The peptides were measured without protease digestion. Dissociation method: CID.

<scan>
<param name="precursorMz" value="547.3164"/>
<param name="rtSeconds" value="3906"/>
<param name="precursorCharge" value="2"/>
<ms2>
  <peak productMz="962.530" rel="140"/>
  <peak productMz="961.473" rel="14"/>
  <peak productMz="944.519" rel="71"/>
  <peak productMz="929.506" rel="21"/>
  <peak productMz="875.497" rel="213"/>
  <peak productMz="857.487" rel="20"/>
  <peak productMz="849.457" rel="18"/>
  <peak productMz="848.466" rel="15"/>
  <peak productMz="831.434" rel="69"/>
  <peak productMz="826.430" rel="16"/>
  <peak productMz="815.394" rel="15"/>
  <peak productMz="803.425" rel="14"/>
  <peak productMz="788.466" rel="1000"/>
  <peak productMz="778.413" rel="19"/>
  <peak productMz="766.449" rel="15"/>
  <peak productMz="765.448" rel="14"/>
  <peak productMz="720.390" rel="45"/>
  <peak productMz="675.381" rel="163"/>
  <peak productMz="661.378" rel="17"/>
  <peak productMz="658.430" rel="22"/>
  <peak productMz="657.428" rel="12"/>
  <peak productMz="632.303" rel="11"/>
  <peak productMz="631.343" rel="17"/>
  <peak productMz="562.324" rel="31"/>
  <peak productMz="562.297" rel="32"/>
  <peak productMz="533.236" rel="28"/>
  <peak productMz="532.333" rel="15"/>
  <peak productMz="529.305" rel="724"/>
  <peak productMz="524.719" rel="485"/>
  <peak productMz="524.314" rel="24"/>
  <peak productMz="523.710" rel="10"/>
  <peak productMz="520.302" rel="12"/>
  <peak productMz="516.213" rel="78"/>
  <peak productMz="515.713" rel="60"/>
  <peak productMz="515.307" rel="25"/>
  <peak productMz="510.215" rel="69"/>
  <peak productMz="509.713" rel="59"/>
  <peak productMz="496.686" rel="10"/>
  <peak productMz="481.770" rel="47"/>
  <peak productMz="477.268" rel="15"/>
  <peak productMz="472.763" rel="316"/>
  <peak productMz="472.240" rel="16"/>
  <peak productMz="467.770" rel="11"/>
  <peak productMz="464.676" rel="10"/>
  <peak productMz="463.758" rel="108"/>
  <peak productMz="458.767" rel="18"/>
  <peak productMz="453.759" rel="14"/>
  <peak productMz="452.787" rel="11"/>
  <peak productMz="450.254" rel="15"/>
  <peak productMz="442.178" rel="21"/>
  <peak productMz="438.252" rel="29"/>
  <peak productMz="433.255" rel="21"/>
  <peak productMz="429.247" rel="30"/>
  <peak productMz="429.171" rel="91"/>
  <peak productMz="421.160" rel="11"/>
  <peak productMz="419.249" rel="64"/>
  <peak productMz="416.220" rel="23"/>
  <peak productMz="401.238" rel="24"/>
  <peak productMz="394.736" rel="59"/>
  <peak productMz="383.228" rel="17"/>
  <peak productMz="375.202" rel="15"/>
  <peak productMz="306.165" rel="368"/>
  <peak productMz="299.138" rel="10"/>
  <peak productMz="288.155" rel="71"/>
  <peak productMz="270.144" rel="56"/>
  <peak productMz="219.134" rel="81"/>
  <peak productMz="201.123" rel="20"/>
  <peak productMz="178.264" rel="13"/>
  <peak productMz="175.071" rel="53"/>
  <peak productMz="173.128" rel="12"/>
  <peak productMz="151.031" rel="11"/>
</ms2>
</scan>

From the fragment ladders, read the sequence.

Given a precursor m/z of 547.3164 and a charge of 2+, the neutral mass equals 1092.618 Da.

The y series goes from the C-terminus, and its starting value is water plus a proton (19.018):
y2 219.134: +200.116 = a mass that would fit L/I + S, or T + V
y3 306.165: +87.031 = S
y4 419.249: +113.084 = L/I
y5 532.333: +113.084 = L/I
y6 661.378: +129.045 = E
From the last y ion to the intact peptide (MH+): 432.25 = unidentified residues

b series, read from the N-terminus, beginning at a proton (1.007):
b? 433.255: +432.248 = unidentified residues
b? 562.297: +129.042 = E
b? 675.381: +113.084 = L/I
b? 788.466: +113.085 = L/I
b? 875.497: +87.031 = S
b? 962.530: +87.033 = S
Spacing between the final b ion and MH+ minus water: 113.08 = L/I

Sequence with mass gaps: (432.248 Da)ELLSSL. L = Leu or Ile.

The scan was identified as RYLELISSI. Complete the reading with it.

Gap 432.248 -> RYL (432.249)
The peptide's calculated mass is 1092.618 Da.

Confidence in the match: 99%
Assignments: int(SS) 175.071; y(2)-H2O 201.123; y(2) 219.134; y(3)-H2O 288.155; y(3) 306.165; b(6)++ 394.736; y(4)-H2O 401.238; y(4) 419.249; b(7)-H2O++ 429.247; b(3) 433.255; b(7)++ 438.252; b(8)-H2O++ 472.763; b(8)++ 481.770; y(5) 532.333; b(4) 562.297; y(6) 661.378; b(5) 675.381; b(6) 788.466; b(7)-H2O 857.487; b(7) 875.497; b(8)-H2O 944.519; b(8) 962.530